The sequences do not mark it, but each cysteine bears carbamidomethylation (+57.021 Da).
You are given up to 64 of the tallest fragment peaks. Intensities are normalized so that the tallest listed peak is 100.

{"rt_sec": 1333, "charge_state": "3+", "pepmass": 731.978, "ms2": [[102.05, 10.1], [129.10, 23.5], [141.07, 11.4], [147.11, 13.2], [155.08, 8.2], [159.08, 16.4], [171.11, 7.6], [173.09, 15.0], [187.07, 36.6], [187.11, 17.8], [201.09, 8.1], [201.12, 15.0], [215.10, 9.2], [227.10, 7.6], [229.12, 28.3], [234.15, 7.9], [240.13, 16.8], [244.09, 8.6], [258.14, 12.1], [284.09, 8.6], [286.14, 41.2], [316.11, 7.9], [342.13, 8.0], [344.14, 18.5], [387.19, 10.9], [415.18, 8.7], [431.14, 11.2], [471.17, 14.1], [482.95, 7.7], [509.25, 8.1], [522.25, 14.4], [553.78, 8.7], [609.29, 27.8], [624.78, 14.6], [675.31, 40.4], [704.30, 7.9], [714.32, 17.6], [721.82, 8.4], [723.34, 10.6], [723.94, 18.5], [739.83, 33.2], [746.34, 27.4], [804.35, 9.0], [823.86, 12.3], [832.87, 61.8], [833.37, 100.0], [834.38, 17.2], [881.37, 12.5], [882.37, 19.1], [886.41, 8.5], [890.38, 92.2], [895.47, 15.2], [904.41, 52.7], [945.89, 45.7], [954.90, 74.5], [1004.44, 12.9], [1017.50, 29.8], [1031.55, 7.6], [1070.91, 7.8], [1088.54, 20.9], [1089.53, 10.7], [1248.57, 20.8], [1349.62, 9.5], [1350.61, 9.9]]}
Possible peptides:
#1 ADVEDGEETCALASHSGSSGSK: 0.99
Modifications: only the fixed ones; Intensity explained: 79%; Precursor neutral mass: 2192.912 Da; Order taken from the database: A1-D2, G17-G20
Identified fragments:
immonium E: 102.05
y1-18: 129.10
y1: 147.11
a2: 159.08
b2: 187.07
int DV-28: 187.11
int VE-28: 201.12
int DV: 215.10
int VE: 229.12
y2: 234.15
a3: 258.14
b3: 286.14
int GEE: 316.11
int DVE: 344.14
a4: 387.19
b4: 415.18
int EDGE: 431.14
y11^2: 509.25
y6: 522.25
y7: 609.29
y13^2: 624.78
y14^2: 675.31
y15^2: 739.83
y8: 746.34
y16^2: 804.35
y17-18^2: 823.86
y17^2: 832.87
y9: 833.37
y18-18^2: 881.37
y10-18: 886.41
y18^2: 890.38
y10: 904.41
y19-18^2: 945.89
y19^2: 954.90
y20^2: 1004.44
y11: 1017.50
y12: 1088.54
y13: 1248.57
y14: 1349.62
y14 M+1: 1350.61

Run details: The sample: run type: standard. The spectra were recorded with HCD fragmentation. These are synthetic peptides, not a digest.